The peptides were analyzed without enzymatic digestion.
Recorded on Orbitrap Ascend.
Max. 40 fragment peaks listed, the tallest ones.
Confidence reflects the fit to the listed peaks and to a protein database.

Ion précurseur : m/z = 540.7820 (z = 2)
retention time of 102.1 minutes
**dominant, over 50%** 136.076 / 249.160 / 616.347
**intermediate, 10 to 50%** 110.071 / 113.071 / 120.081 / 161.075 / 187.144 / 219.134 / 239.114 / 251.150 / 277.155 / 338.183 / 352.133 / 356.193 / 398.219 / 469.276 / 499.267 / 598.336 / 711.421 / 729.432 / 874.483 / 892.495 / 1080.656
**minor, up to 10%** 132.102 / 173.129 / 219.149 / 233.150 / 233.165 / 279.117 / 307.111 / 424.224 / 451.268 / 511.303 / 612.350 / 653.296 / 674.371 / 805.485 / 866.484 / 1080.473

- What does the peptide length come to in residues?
  Peptide length = 9 residues.

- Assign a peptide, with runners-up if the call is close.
  GMYIFLHTV
Match probability: 0.99

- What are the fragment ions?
  110.07	imm. H
120.08	imm. F
136.08	imm. Y
161.08	a2
219.13	y2
239.11	internal-HT
249.16	internal-YI-CO
251.15	internal-LH
277.16	internal-YI
338.18	y3-H2O
352.13	b3
356.19	y3
398.22	internal-FLH
424.22	internal-YIF
451.27	y4-H2O
469.28	y4
499.27	internal-FLHT
511.30	internal-IFLH
598.34	y5-H2O
616.35	y5
711.42	y6-H2O
729.43	y6
874.48	y7-H2O
892.50	y7

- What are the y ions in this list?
  y2, y3, y4, y5, y6 and y7.

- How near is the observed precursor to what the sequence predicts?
  Since the calculated m/z is 540.7810, the error works out to +1.9 ppm.

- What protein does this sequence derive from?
  ORM1-like protein 3 (ORMDL3, Q8N138), residues 59 to 67.

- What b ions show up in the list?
  b3.